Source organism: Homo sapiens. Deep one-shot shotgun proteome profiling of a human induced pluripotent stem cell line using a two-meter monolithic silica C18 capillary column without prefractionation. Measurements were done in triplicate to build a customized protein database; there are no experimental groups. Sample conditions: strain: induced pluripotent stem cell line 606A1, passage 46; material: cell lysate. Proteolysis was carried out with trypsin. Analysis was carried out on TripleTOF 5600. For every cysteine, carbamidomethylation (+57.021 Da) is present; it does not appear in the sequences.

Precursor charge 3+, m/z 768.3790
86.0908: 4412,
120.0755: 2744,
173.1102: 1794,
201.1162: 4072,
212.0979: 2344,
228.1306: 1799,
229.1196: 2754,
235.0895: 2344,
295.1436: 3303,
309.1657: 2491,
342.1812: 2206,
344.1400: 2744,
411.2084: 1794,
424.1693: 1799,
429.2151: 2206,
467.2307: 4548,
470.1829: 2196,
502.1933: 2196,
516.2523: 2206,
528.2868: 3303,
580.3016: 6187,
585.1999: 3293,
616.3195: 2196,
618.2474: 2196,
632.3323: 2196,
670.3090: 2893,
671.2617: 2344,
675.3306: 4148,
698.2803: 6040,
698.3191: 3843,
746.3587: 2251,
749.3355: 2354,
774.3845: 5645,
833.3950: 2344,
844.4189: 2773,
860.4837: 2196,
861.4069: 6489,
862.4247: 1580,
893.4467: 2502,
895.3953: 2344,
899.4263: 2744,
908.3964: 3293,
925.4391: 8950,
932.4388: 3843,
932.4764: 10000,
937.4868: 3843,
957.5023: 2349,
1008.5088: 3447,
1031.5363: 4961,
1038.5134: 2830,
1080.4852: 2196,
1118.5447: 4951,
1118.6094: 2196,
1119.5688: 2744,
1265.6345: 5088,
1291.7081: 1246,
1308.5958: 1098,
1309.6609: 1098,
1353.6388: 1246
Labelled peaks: 467.2307 [y3 +YER] | 580.3016 [y4 +L] | 774.3845 [y6 +GH] | 861.4069 [y7 +S] | 932.4764 [y8 +A] | 1031.5363 [y9 +V] | 1118.5447 [y10 +S] | 1265.6345 [y11 +F] | 470.1829 [b4] | 925.4391 [b8] | 1038.5134 [b9 +I] | 862.4247 [b16(2+)] | 908.3964 [b8-NH3]
Shortlist: {"(-17.03)-QDKDDIINIFSVASGHLYER": "confident, 99%"}
Modified residues: cyclisation to pyroglutamate on the N-terminus
Chemical formula: C102H155N27O34
Error: -3.4 ppm
Bond coverage: 10 of 19
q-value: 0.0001
Protein match: UDP-glucose:glycoprotein glucosyltransferase 1 (UGGT1, Q9NYU2)
Residues the ladder does not order: Q1-D4, D5-N8, G15-H16, Y18-R20